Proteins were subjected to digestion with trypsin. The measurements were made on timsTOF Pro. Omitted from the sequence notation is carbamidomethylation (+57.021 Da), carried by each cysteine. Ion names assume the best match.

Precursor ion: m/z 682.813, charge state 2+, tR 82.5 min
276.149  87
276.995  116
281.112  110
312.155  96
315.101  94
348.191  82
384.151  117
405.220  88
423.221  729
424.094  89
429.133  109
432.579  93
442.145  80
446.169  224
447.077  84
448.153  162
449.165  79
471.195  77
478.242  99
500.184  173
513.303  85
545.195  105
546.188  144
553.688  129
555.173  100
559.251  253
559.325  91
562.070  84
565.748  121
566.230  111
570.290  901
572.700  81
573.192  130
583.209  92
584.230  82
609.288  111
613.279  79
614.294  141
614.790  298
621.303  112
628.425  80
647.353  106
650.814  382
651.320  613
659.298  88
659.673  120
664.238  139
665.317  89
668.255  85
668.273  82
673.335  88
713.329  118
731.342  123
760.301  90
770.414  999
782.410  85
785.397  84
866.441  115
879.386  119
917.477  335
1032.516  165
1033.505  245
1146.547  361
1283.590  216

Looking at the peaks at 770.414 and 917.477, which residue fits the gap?
The distance between the peaks is 147.063, which fits the residue mass of phenylalanine (F), 147.068.

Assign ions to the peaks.
423.221 → y3
570.290 → y4
770.414 → y6
917.477 → y7
1032.516 → y8
1146.547 → y9
609.288 → y10++
448.153 → b4
405.220 → y3-H2O
384.151 → b4-CH4SO
664.238 → b6-H2O
650.814 → precursor-CH4SO++
348.191 → internal FSI

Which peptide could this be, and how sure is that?
M(ox)ANDFSIFFEK - 99%

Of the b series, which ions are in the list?
b4.

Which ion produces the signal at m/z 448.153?
The peak at m/z 448.153 is assigned to b4, which represents the first 4 residues (MAND), charge 1+.

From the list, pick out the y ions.
y3, y4, y6, y7, y8, y9 and y10.

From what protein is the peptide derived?
Pheromone-processing carboxypeptidase kex1 (kex1, O60123), residues 146 to 156.